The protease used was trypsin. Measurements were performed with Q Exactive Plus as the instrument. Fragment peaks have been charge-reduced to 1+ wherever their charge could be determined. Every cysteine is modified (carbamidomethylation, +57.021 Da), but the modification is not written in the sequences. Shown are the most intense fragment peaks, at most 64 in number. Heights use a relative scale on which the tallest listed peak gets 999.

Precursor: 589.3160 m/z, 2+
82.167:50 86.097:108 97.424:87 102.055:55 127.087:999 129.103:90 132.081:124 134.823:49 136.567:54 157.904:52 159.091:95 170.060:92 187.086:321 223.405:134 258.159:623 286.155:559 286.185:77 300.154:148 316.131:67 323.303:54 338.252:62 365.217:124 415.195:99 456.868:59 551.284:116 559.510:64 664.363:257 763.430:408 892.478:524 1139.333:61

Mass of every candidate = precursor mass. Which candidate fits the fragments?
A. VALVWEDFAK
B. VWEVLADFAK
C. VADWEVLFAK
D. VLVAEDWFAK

Best fit: B
Matched b and y ions: 1 for A, 7 for B, 2 for C and 1 for D.

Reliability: high
Assignments: immonium L/I = 86.097; immonium E = 102.055; y1-18 = 129.103; immonium W = 159.091; a2 = 258.159; b2 = 286.155; internal-LAD = 300.154; internal-WE = 316.131; y3 = 365.217; b3 = 415.195; y5 = 551.284; y6 = 664.363; y7 = 763.430; y8 = 892.478